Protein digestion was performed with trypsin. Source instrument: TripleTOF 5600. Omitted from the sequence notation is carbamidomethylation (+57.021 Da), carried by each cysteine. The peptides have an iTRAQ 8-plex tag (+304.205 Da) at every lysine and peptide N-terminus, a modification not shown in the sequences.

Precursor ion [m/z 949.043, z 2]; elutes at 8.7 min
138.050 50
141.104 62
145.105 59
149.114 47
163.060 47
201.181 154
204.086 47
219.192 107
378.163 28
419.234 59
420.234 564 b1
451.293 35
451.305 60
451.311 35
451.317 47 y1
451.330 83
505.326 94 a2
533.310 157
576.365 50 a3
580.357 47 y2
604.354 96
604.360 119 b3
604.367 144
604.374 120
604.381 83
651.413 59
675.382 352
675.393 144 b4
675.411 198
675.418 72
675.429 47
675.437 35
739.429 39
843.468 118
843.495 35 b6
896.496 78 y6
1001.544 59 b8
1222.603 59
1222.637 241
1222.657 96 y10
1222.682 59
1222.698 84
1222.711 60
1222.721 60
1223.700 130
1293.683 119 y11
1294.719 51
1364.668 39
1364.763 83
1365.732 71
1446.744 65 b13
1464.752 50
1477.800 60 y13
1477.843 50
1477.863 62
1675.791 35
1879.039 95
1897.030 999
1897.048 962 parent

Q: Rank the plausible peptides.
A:
#1 DIAAPASASASAEK: 99%

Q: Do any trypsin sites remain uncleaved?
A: No missed sites.